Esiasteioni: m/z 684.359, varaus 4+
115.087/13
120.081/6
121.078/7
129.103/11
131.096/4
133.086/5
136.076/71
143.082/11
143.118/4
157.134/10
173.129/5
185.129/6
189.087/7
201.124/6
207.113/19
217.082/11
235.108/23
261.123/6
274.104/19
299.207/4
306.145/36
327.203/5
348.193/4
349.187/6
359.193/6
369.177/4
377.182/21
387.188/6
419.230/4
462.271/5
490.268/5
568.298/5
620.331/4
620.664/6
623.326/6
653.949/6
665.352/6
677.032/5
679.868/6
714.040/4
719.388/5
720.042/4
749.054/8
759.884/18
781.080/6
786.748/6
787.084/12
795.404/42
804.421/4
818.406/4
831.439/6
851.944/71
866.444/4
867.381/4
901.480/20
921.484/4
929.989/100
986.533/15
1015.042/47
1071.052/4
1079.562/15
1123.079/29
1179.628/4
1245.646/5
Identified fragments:
m/z 929.99: y17^2
m/z 136.08: imm. Y
m/z 851.94: y15^2
m/z 1015.04: y19^2
m/z 795.40: y14^2
m/z 306.15: b3
m/z 1123.08: y21^2
m/z 235.11: int AY
m/z 377.18: b4
m/z 901.48: y16^2
m/z 207.11: int AY-CO
m/z 274.10: int SEG
m/z 759.88: y13^2
m/z 986.53: y18^2
m/z 1079.56: y20^2
m/z 115.09: a2
m/z 787.08: y22^3 M+1
m/z 143.08: b2
m/z 217.08: int SE
m/z 129.10: y1-H2O
m/z 157.13: int AL-CO
m/z 749.05: y21^3
m/z 189.09: int SE-CO
m/z 786.75: y22^3
m/z 185.13: int AL
m/z 387.19: y4-NH3
m/z 679.87: y12^2
m/z 620.66: y17^3 M+1
m/z 349.19: a4
m/z 201.12: int LS
m/z 623.33: y11^2
m/z 677.03: y19^3
m/z 490.27: b5
m/z 327.20: int GLGV
m/z 1245.65: y11
m/z 568.30: y15^3
m/z 173.13: int LS-CO
m/z 462.27: a5
m/z 419.23: int AYAL
m/z 348.19: int YAL
m/z 1179.63: y22^2
m/z 1071.05: y20-NH3^2
m/z 921.48: y17-NH3^2
m/z 620.33: y17^3
m/z 720.04: y20^3
m/z 818.41: y7
Candidate: AAYALSEGLGVIAC[Carbamidomethyl]IGEKLEEREAGK
Confidence: very strong, 99%
Could also be: n/a
Modified residues: carbamidomethylation on C14
Elemental formula: C118H196N32O40S
Calculated monoisotopic mass: 2733.4007 Da
Explained intensity: 89%
Protein match: Triosephosphate isomerase, chloroplastic (TIM, Q9SKP6)
Protein's organism: Arabidopsis thaliana
Neutral mass: 2733.407 Da

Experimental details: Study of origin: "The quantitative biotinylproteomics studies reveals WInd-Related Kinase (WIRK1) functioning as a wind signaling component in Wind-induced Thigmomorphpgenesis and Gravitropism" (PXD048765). The sample derives from Arabidopsis thaliana. The spectra were recorded on Orbitrap Fusion Lumos.